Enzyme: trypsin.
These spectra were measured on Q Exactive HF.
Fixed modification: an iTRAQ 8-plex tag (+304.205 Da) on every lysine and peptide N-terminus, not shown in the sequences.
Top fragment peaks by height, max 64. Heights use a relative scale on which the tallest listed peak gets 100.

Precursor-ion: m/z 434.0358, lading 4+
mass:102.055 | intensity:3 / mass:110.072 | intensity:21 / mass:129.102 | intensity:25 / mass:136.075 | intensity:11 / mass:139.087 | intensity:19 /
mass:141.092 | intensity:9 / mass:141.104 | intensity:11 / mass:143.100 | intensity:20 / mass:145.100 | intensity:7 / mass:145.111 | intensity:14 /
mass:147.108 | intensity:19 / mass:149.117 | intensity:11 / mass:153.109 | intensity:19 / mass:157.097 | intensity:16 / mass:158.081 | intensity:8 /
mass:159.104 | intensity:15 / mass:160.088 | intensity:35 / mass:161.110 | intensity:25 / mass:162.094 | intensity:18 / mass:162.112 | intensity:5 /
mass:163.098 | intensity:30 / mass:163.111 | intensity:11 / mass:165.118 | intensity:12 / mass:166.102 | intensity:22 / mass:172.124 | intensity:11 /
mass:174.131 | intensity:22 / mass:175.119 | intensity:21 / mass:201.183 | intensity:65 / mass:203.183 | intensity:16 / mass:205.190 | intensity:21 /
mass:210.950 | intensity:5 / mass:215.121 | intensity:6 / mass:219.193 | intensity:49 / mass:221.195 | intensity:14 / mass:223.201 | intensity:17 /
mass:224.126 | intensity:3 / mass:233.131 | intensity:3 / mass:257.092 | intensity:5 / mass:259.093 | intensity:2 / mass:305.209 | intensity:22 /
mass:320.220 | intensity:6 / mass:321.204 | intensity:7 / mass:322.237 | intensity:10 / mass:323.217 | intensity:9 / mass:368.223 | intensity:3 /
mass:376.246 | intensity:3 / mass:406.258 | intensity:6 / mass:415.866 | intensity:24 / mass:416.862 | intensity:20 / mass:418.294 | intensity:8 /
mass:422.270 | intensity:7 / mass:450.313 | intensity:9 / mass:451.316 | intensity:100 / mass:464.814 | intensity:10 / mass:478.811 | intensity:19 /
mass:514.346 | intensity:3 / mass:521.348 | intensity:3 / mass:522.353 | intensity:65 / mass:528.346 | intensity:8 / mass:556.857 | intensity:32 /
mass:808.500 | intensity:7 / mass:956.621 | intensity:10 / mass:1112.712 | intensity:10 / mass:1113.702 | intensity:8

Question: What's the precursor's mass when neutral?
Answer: Result 1732.114 Da; calc: (m/z − 1.00728) × 4.

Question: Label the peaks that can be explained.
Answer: 305.209 [whole tag], 406.258 [b1], 422.270 [b5 2+], 451.316 [y1], 478.811 [b6 2+], 522.353 [y2], 528.346 [b7 2+], 556.857 [b8 2+], 956.621 [b6], 1112.712 [b8]

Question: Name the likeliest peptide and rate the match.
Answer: TLRPALVGVAK [almost certain, 99%]

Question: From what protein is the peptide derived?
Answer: GrpE protein homolog (A0A3Q1G8W9), residues 202 to 212; number of other genes with the same peptide: 1.

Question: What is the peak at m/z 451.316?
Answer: What appears at m/z 451.316 is y1, namely the last residue (K), charge 1+.